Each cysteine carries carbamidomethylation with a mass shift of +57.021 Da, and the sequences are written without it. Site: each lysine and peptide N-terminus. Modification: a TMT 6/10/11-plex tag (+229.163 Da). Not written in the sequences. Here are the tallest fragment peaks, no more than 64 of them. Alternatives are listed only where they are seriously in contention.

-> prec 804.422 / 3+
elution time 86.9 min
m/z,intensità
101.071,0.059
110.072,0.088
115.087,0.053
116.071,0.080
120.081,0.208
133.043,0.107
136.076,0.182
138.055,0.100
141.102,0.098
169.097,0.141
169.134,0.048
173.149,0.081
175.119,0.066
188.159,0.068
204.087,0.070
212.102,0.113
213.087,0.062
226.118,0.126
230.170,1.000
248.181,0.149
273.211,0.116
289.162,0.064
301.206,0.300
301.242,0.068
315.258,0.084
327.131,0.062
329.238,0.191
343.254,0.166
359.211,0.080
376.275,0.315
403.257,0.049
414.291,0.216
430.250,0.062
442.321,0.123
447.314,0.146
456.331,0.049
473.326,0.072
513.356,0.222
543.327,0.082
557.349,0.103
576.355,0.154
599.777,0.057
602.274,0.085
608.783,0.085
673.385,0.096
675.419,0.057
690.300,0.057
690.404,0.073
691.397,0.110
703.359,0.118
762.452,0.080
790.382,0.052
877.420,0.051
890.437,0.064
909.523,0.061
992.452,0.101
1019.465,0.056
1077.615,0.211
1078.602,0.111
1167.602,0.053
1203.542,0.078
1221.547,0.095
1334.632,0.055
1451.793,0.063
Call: AELCSSDQTLPAFSVEAK (very strong)
Formula: C99[13C]8H173N23[15N]2O35S
Precursor neutral mass: 2410.244 Da
Peak identities: imm(Q) at 101.071, imm(F) at 120.081, imm(C(cam)) at 133.043, whole tag at 230.170, a1 at 273.211, b1 at 301.206, y1 at 376.275, b2 at 430.250, y2 at 447.314, b3 at 543.327, y3 at 576.355, y4 at 675.419, b4 at 703.359, y5 at 762.452, b5 at 790.382, b6 at 877.420, y6 at 909.523, b7 at 992.452, y8 at 1077.615, b9-H2O at 1203.542, b9 at 1221.547, b10 at 1334.632

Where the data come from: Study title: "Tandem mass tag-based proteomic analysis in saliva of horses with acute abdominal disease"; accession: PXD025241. Derived from Equus caballus. Conditions of this sample: material: saliva; mixed conditions: acute abdominal disease and healthy horses with pooled internal standard. The digestion used trypsin. Spectrometer: Q Exactive Plus.